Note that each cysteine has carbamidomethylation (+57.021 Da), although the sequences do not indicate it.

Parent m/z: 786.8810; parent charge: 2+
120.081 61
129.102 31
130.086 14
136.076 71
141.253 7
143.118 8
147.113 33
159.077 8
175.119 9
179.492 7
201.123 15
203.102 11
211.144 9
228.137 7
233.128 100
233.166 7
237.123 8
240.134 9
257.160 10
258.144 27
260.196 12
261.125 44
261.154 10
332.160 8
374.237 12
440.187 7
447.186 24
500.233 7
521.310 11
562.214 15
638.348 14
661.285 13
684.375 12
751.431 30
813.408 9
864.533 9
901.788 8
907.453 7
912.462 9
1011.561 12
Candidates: {"PYADDVVEYFVQK": 0.99}
Theoretical neutral mass: 1571.7508 Da | Precursor error: -2.1 ppm | Matched intensity: 73% | Cleavages seen: 10 of 12 | Neutral mass: 1571.747 Da
Annotation: 120.081 [immonium F] | 129.102 [y1-H2O] | 130.086 [y1-NH3] | 136.076 [immonium Y] | 147.113 [y1] | 228.137 [internal VQ] | 233.128 [a2] | 257.160 [y2-H2O] | 258.144 [y2-NH3] | 261.125 [b2] | 332.160 [b3] | 374.237 [y3] | 440.187 [internal EYF] | 447.186 [b4] | 521.310 [y4] | 562.214 [b5] | 661.285 [b6] | 684.375 [y5] | 813.408 [y6] | 912.462 [y7] | 1011.561 [y8]

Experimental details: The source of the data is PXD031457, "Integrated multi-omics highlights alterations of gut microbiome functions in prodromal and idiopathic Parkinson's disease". Sample conditions: organism: human gut metagenome; material: feces. Enzyme: trypsin. Acquisition was done on Q Exactive HF.